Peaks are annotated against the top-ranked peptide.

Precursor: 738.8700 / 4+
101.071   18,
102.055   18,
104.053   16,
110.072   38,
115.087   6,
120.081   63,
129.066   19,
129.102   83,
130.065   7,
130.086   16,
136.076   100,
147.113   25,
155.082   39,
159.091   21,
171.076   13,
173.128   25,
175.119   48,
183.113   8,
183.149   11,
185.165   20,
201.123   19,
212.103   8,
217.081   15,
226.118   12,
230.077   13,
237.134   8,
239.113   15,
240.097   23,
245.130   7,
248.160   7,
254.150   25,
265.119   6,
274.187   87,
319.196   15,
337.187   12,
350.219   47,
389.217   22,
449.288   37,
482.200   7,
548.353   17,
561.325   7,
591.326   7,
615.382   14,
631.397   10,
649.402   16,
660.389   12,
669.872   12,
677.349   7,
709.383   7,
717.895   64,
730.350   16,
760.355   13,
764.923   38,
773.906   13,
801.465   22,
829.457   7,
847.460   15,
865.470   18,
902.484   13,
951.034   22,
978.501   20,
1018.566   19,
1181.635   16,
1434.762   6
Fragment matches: 102.055 (imm. E) | 104.053 (imm. M) | 110.072 (imm. H) | 129.102 (y1-H2O) | 130.086 (y1-NH3) | 136.076 (imm. Y) | 147.113 (y1) | 155.082 (internal PG) | 173.128 (internal VT-CO) | 183.113 (internal VT-H2O) | 185.165 (a2) | 201.123 (internal VT) | 217.081 (internal SE) | 237.134 (internal HV) | 248.160 (y2) | 254.150 (internal PGV) | 265.119 (internal YT) | 319.196 (y3) | 350.219 (b3) | 449.288 (b4) | 548.353 (b5) | 561.325 (y5) | 591.326 (y10²⁺) | 631.397 (b6-H2O) | 649.402 (b6) | 660.389 (y6) | 709.383 (y13-NH3²⁺) | 717.895 (y13²⁺) | 773.906 (y14-NH3²⁺) | 847.460 (b8-H2O) | 865.470 (b8) | 978.501 (b9-H2O) | 1018.566 (y9) | 1181.635 (y10) | 1434.762 (y13)
Proposed sequence: VIHVVTSEMDN[+0.9840]YEPGVYTEKVLEATK
Confidence in the match: very likely
Other contenders: VIHVVTSEMDNYEPGVYTEKVLEATK picked at isotope +1 - long shot
Mods: deamidation on N11
Elemental formula: C131H206N30O45S
Calculated monoisotopic mass: 2951.4474 Da
Error: +1.2 ppm
Share of listed intensity explained: 58%
Backbone bonds with an ion: 13 of 25
Protein's organism: Homo sapiens
Order not fixed by the main ion series: V1-H3, S7-E8, M9-E13, P14-V16, T18-K20, L22-E23

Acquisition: The sample comes from Homo sapiens. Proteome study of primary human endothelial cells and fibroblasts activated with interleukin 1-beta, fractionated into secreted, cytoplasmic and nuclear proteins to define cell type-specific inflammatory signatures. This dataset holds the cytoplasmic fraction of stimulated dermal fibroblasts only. The sample: material: primary fibroblasts; treatment: interleukin 1-beta; extract: cytoplasmic fraction; method: Q Exactive, data-dependent, label-free. Digest: trypsin. Dissociation method: HCD.